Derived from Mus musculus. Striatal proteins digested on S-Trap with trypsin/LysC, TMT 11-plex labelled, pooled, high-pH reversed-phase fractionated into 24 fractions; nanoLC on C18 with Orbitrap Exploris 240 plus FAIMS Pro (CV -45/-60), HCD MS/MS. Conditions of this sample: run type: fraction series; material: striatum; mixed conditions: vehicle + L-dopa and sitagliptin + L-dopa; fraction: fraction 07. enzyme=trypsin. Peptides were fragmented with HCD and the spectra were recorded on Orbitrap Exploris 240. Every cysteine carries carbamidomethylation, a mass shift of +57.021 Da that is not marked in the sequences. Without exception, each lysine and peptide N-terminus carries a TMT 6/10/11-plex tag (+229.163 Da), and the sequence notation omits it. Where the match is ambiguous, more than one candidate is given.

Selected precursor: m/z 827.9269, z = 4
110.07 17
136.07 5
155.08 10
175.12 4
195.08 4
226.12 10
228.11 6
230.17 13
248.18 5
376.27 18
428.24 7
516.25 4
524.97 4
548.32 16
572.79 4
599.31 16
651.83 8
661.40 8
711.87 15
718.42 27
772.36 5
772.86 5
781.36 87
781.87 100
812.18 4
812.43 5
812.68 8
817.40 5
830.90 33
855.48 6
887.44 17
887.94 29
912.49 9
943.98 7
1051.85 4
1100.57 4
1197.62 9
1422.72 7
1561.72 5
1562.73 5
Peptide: GLRGECELGTSGDVLLPGAPSTGHGLGDK (prob. 0.99)
PTMs: only the fixed ones; Precursor error: -13.6 ppm; Bonds covered: 15 of 28; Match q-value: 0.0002; Protein match: Leucine rich adaptor protein 1 (Lurap1, Q9D6I9); Position in protein: 30-58; Species: Mus musculus; Stretches of unproven order: G1-E7, G9-T10, S11-D13, P17-A19, S21-T22, G27-D28
Fragment annotation:
| m/z | ion |
|---|---|
| 110.07 | imm. H |
| 155.08 | int(PG) |
| 195.08 | int(GH) |
| 226.12 | int(PGA) |
| 230.17 | tag ion |
| 376.27 | y1 |
| 428.24 | y6^2+ |
| 516.25 | b7^2+ |
| 548.32 | y3 |
| 572.79 | b8^2+ |
| 599.31 | y10^2+ |
| 651.83 | b10^2+ |
| 661.40 | y4 |
| 711.87 | y13^2+ |
| 718.42 | y5 |
| 772.36 | b13-H2O^2+ |
| 772.86 | b13-H2O^2+ iso1 |
| 781.36 | b13^2+ |
| 781.87 | b13^2+ iso1 |
| 830.90 | b14^2+ |
| 855.48 | y6 |
| 887.44 | b15^2+ |
| 887.94 | b15^2+ iso1 |
| 912.49 | y7 |
| 943.98 | b16^2+ |
| 1100.57 | y9 |
| 1197.62 | y10 |
| 1422.72 | y13 |
| 1561.72 | b13 |
| 1562.73 | b13 iso1 |